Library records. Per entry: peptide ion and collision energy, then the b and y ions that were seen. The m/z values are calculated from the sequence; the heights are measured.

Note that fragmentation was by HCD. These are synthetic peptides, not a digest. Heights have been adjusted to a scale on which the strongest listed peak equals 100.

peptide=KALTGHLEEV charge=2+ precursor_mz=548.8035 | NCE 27
(118.086, 10) (y1)
(200.139, 7) (b2)
(247.129, 10) (y2)
(304.679, 4) (b6++)
(313.223, 7) (b3)
(361.221, 7) (b7++)
(376.171, 5) (y3)
(414.271, 4) (b4)
(425.743, 41) (b8++)
(471.293, 2) (b5)
(489.255, 3) (y4)
(490.264, 100) (b9++)
(608.352, 17) (b6)
(626.314, 3) (y5)
(683.336, 8) (y6)
(721.436, 22) (b7)
(784.384, 15) (y7)
(850.478, 31) (b8)
(897.468, 20) (y8)
(968.505, 24) (y9)
(979.521, 9) (b9)

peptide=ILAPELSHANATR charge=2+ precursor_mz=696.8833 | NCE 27
(175.119, 2) (y1)
(227.175, 22) (b2)
(298.213, 8) (b3)
(435.233, 2) (y8++)
(461.247, 2) (y4)
(499.754, 2) (y9++)
(524.308, 2) (b5)
(532.284, 4) (y5)
(548.281, 100) (y10++)
(583.799, 59) (y11++)
(637.392, 1) (b6)
(640.341, 11) (y12++)
(669.343, 6) (y6)
(756.375, 12) (y7)
(869.459, 6) (y8)
(998.501, 4) (y9)
(1095.554, 31) (y10)
(1166.591, 11) (y11)

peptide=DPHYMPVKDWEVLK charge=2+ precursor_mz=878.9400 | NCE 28
(147.113, 6) (y1)
(260.197, 6) (y2)
(350.146, 8) (b3)
(359.265, 5) (y3)
(513.209, 6) (b4)
(644.250, 7) (b5)
(674.387, 9) (y5)
(699.811, 4) (b11++)
(749.345, 3) (b12++)
(772.900, 63) (y12++)
(805.887, 4) (b13++)
(821.427, 100) (y13++)
(968.466, 5) (b8)
(1113.630, 26) (y9)
(1244.671, 18) (y10)
(1398.615, 3) (b11)
(1407.734, 11) (y11)
(1497.683, 4) (b12)

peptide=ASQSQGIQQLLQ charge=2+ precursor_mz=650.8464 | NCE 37
(147.076, 100) (y1)
(159.076, 3) (b2)
(260.160, 39) (y2)
(287.135, 5) (b3)
(374.167, 7) (b4)
(501.303, 2) (y4)
(502.226, 3) (b5)
(559.247, 10) (b6)
(672.331, 10) (b7)
(800.390, 5) (b8)
(928.448, 9) (b9)
(1014.558, 2) (y9)
(1041.532, 4) (b10)

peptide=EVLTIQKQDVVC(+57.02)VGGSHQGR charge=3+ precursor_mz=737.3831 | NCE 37
(175.119, 7) (y1)
(229.118, 36) (b2)
(232.140, 8) (y2)
(249.133, 6) (y4++)
(342.202, 8) (b3)
(349.670, 8) (y7++)
(360.199, 12) (y3)
(399.204, 5) (y8++)
(443.250, 8) (b4)
(479.220, 7) (y9++)
(497.258, 10) (y4)
(584.290, 7) (y5)
(641.311, 20) (y6)
(698.333, 100) (y7)
(763.878, 9) (y14++)
(797.401, 43) (y8)
(884.450, 5) (y16++)
(957.432, 56) (y9)
(1055.573, 11) (b9)
(1056.500, 27) (y10)
(1154.642, 6) (b10)
(1155.569, 11) (y11)
(1270.596, 12) (y12)
(1398.654, 10) (y13)

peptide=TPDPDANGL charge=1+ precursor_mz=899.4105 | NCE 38
(199.108, 59) (b2)
(314.135, 100) (b3)
(526.214, 49) (b5)
(586.283, 61) (y6)
(597.251, 28) (b6)

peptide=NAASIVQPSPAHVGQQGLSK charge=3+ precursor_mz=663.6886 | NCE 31
(147.113, 10) (y1)
(186.087, 66) (b2)
(234.145, 14) (y2)
(257.124, 34) (b3)
(344.156, 15) (b4)
(347.229, 1) (y3)
(404.250, 7) (y4)
(457.241, 5) (b5)
(477.262, 5) (y9++)
(512.780, 1) (y10++)
(532.309, 4) (y5)
(556.309, 4) (b6)
(561.307, 34) (y11++)
(587.304, 2) (b12++)
(604.823, 12) (y12++)
(653.349, 100) (y13++)
(717.378, 26) (y14++)
(717.389, 26) (y7)
(766.913, 27) (y15++)
(816.457, 11) (y8)
(823.455, 10) (y16++)
(866.971, 25) (y17++)
(868.452, 3) (b9)
(902.489, 17) (y18++)
(953.516, 7) (y9)
(1121.606, 14) (y11)
(1208.638, 5) (y12)
(1305.691, 48) (y13)

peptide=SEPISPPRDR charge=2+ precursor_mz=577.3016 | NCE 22
(175.119, 25) (y1)
(217.082, 4) (b2)
(290.146, 2) (y2)
(314.135, 3) (b3)
(320.680, 4) (y5++)
(364.196, 5) (y6++)
(427.219, 3) (b4)
(469.264, 100) (y8++)
(514.251, 4) (b5)
(640.353, 8) (y5)
(727.385, 5) (y6)
(979.484, 20) (b9)

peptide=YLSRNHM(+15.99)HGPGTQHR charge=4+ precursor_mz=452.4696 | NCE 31
(175.119, 56) (y1)
(312.178, 56) (y2)
(348.183, 22) (y6++)
(376.694, 25) (y7++)
(386.198, 23) (b6++)
(440.236, 19) (y3)
(445.223, 53) (y8++)
(510.908, 100) (y13+++)
(548.603, 75) (y14+++)
(556.756, 20) (b9++)
(695.358, 53) (y6)
(752.380, 51) (y7)
(771.390, 15) (b6)

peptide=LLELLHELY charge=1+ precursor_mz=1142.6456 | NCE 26
(227.175, 7) (b2)
(356.218, 8) (b3)
(469.302, 11) (b4)
(561.267, 42) (y4)
(582.386, 10) (b5)
(674.351, 10) (y5)
(719.445, 44) (b6)
(787.435, 7) (y6)
(848.488, 100) (b7)
(916.477, 3) (y7)
(961.572, 96) (b8)

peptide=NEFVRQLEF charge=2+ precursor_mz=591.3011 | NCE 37
(166.086, 63) (y1)
(244.093, 55) (b2)
(295.129, 3) (y2)
(323.669, 1) (b5++)
(387.698, 3) (b6++)
(391.161, 30) (b3)
(408.213, 1) (y3)
(490.230, 3) (b4)
(536.271, 1) (y4)
(646.331, 24) (b5)
(692.373, 38) (y5)
(774.389, 41) (b6)
(791.441, 63) (y6)
(887.473, 16) (b7)
(938.509, 100) (y7)
(1016.516, 17) (b8)
(1067.552, 5) (y8)

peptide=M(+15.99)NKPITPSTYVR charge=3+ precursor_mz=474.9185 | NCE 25
(175.119, 2) (y1)
(219.129, 1) (y3++)
(244.120, 1) (b4++)
(262.086, 3) (b2)
(269.653, 1) (y4++)
(274.187, 2) (y2)
(300.662, 2) (b5++)
(313.169, 1) (y5++)
(351.186, 17) (b6++)
(361.695, 100) (y6++)
(390.181, 3) (b3)
(399.713, 3) (b7++)
(412.219, 9) (y7++)
(437.251, 8) (y3)
(443.229, 1) (b8++)
(487.233, 2) (b4)
(493.752, 1) (b9++)
(517.287, 1) (y9++)
(538.298, 18) (y4)
(581.335, 2) (y10++)
(600.317, 15) (b5)
(625.330, 27) (y5)
(638.356, 2) (y11++)
(701.365, 25) (b6)
(722.383, 79) (y6)
(823.431, 3) (y7)
(885.450, 1) (b8)
(936.515, 1) (y8)
(986.498, 1) (b9)
(1033.568, 1) (y9)